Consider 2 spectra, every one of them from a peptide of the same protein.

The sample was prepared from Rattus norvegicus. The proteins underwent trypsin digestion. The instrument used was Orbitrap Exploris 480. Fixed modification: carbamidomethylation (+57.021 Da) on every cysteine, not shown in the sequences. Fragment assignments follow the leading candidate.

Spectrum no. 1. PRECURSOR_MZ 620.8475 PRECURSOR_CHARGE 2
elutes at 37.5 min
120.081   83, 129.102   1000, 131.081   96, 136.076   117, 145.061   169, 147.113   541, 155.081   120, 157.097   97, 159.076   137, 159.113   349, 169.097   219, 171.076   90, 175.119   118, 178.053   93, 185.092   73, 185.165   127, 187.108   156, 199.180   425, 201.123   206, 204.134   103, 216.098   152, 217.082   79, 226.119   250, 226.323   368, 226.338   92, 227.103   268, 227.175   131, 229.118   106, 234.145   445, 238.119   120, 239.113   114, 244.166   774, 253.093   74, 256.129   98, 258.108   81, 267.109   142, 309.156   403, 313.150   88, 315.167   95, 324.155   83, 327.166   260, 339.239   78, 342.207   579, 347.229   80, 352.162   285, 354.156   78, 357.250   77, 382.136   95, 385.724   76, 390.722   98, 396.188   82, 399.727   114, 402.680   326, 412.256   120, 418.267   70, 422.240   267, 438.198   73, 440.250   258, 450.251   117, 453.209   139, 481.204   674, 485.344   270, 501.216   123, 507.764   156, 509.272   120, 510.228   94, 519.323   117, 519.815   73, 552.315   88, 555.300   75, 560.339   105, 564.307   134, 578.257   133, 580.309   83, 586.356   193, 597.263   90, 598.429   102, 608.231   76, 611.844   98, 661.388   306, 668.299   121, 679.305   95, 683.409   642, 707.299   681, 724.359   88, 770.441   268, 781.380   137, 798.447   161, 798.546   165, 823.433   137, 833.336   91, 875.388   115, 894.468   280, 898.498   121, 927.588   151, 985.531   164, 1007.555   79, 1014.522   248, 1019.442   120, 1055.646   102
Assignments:
y1-H2O	129.10
y1	147.11
a2	199.18
b2	227.18
y2	234.15
y3	347.23
y8-H2O++	390.72
y8++	399.73
y4	418.27
y9++	450.25
y10++	507.76
a5	552.32
y11-H2O++	555.30
y6	560.34
y11++	564.31
b5	580.31
parent-H2O++	611.84
y7	661.39
y8	798.45
b8	823.43
b9	894.47
b10	1007.56
y10	1014.52
Rank 1: LLDTHTAAALSK (0.99)
Apparently also in the isolation window: SVQETVLPIKK, 2+, precursor 621.38. Ions: b2 187.11, b3 315.17, y4 485.34, y5 598.43, y7 798.55, y8 927.59, y9 1055.65

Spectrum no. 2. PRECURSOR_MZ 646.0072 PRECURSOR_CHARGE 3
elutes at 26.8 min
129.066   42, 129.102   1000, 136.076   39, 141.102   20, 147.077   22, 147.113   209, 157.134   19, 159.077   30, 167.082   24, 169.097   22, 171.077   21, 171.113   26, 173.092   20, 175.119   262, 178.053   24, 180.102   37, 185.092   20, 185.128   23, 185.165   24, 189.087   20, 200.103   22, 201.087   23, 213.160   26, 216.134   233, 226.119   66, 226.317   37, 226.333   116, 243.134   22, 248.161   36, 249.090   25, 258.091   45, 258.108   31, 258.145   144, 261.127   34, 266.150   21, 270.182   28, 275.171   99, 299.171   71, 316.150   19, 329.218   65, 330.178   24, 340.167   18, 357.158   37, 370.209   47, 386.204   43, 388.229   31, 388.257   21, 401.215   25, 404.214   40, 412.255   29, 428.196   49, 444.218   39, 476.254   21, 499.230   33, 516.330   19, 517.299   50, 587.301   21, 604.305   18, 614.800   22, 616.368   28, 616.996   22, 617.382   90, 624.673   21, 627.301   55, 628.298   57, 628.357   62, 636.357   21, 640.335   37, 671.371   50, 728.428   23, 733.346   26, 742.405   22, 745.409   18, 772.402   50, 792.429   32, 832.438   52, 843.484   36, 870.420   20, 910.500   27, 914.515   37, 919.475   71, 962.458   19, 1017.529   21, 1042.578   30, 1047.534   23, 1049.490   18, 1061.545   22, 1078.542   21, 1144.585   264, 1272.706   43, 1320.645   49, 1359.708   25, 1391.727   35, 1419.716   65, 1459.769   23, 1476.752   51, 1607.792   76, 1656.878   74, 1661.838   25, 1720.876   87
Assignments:
y1-H2O	129.10
y1	147.11
b2	216.13
y2-NH3	258.15
y2	275.17
int(SEV)	316.15
b3	329.22
y3-H2O	386.20
y3	404.21
b4-CH4SO	412.26
b4	476.25
y4	517.30
b11-H2O++	587.30
y5	616.37
y16+++	617.00
parent-CH4SO+++	624.67
int(PQSSEV)	628.30
parent-NH3+++	640.34
b7-CH4SO	728.43
y6	745.41
b7	792.43
y7	832.44
y8	919.48
y9	1047.53
y10	1144.59
b12	1320.65
y12	1359.71
a13	1391.73
b13	1419.72
y14	1607.79
y15-CH4SO	1656.88
b15	1661.84
y15	1720.88
Rank 1: SKLM[+15.9949]TSKPQSSEVLEQK (0.99)

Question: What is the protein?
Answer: NADH:ubiquinone oxidoreductase subunit V3 (Ndufv3, G3V644).

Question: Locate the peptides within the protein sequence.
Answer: LLDTHTAAALSK (68-79), SKLMTSKPQSSEVLEQK (235-251).

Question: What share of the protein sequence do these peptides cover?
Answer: 29 out of 458 residues (6%).